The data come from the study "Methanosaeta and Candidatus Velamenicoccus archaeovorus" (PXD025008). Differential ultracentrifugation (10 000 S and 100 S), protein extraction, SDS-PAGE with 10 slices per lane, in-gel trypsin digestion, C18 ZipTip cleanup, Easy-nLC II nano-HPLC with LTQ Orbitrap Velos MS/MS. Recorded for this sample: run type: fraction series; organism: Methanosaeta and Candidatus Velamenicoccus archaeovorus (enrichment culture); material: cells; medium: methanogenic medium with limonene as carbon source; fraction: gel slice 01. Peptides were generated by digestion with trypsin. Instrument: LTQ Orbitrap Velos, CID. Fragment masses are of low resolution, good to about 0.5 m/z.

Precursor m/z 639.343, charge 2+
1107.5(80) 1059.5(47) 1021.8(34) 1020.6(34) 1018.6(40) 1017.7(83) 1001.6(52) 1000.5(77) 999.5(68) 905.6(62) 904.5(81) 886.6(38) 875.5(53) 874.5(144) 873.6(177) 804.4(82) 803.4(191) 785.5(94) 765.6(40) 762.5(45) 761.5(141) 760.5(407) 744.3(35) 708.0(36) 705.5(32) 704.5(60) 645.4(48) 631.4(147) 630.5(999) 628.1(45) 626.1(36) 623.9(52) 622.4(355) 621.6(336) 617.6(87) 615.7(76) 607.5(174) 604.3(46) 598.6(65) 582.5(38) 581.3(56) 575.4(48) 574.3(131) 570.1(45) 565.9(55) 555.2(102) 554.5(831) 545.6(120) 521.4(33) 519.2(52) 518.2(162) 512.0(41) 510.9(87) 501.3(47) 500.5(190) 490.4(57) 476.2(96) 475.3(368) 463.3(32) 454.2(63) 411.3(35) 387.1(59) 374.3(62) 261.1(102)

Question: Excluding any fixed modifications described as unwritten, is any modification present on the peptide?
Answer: Yes. On the peptide: oxidation on M4.

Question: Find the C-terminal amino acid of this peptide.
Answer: Lysine (K).

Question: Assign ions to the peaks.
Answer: [(261.1, "y3"), (374.3, "y4"), (475.3, "y5"), (574.3, "y6"), (645.4, "y7"), (760.5, "y8"), (873.6, "y9"), (1020.6, "y10"), (510.9, "y10^2+"), (1107.5, "y11"), (554.5, "y11^2+"), (518.2, "b5"), (803.4, "b8"), (904.5, "b9"), (1017.7, "b10"), (387.1, "b4-H2O"), (999.5, "b10-H2O"), (630.5, "precursor-H2O^2+"), (476.2, "y5 isotope"), (519.2, "b5 isotope"), (575.4, "y6 isotope"), (761.5, "y8 isotope"), (804.4, "b8 isotope"), (1018.6, "b10 isotope")]

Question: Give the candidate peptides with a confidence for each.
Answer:
* GLSM(+15.99)LDAVTIGGK [firm, 99%]

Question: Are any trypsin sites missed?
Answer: Count: 0.

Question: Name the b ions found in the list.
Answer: b5, b8, b9 and b10.

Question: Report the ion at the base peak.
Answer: The peak at m/z 630.5 comes from precursor-H2O^2+, that is, the whole peptide after loss of water.